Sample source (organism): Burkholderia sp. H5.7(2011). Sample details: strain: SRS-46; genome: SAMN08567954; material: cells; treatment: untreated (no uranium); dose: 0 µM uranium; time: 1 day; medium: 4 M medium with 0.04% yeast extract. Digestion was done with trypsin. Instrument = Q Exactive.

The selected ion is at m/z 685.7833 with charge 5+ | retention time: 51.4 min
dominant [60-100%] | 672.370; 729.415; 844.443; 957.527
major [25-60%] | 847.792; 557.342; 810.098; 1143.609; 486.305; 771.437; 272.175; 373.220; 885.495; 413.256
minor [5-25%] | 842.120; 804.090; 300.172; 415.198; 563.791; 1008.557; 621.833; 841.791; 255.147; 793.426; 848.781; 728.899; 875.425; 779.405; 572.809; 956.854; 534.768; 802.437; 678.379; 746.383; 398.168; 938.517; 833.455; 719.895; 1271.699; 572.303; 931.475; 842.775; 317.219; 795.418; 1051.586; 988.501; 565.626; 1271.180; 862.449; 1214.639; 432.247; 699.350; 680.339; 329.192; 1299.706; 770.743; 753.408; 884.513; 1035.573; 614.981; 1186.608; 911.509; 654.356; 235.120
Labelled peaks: 235.120 internal PH; 255.147 y2-NH3; 272.175 y2; 373.220 y3; 398.168 internal PGNE; 486.305 y4; 557.342 y5; 621.833 b13²⁺; 654.356 y6-H2O; 672.370 y6; 678.379 b14²⁺; 719.895 b15-H2O²⁺; 728.899 b15²⁺; 771.437 y7; 793.426 b16-H2O²⁺; 802.437 b16²⁺; 810.098 b24³⁺; 847.792 b25³⁺; 884.513 y8; 885.495 b26³⁺; 911.509 y17²⁺; 956.854 b28³⁺; 1008.557 b11; 1035.573 y19²⁺; 1214.639 b24²⁺; 1271.180 b25²⁺
Match: KVAGPGNEALAPHLTFPGNRPTTTLLVDALTPR
Assignment confidence: highly likely, 90%
Not ruled out: nothing close
Molecular formula: C153H250N44O45; Explained intensity: 47%; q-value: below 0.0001; Observed mass: 3423.880 Da
Likely also present: LLWLDPTVDGLK, 2+, precursor 685.39. Ions: 317.219 y3; 413.256 b3; 432.247 y4; 729.415 y7; 844.443 y8; 957.527 y9; 1143.609 y10